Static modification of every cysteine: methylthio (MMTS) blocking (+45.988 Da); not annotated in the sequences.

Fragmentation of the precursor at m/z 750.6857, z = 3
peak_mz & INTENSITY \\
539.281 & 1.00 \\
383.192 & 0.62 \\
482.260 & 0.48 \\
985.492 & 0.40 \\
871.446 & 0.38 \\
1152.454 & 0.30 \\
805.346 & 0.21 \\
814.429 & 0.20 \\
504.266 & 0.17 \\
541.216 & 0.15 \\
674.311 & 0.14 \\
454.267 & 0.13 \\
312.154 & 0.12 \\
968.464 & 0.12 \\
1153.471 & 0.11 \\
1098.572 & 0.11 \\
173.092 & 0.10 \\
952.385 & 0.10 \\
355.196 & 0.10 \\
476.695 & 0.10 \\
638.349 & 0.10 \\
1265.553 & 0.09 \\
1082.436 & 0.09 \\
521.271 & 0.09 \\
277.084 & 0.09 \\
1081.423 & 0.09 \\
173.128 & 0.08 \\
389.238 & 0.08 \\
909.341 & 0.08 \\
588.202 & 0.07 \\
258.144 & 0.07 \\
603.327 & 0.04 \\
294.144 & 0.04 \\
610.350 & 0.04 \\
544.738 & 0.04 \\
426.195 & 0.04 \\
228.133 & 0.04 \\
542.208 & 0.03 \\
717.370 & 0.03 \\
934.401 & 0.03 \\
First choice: TASREEMM(ox)EALNGPNVDLEK
Estimated probability: 0.95
Calculated mass: 2249.0304 Da; Organism: Saccharomyces cerevisiae; Residues whose order the peaks leave open: T1-A2, S3-E6, L18-K20
Peaks accounted for: b2 = 173.09, LN internal = 228.13, y2-H2O = 258.14, M(ox)E internal = 277.08, y3 = 389.24, PNVD internal = 426.20, b8 2+ = 476.70, y4 = 504.27, PNVDL internal = 539.28, b9 2+ = 541.22, y5 = 603.33, b6 = 674.31, y6 = 717.37, b7 = 805.35, y7 = 814.43, y8 = 871.45, b8 = 952.39, y9-NH3 = 968.46, y9 = 985.49, b9 = 1081.42, b9 M+1 = 1082.44, y10 = 1098.57, b10 = 1152.45, b11 = 1265.55

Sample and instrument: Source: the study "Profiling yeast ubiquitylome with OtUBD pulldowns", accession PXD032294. This one is from Saccharomyces cerevisiae. Proteolytic enzyme: trypsin. Spectra from Q Exactive.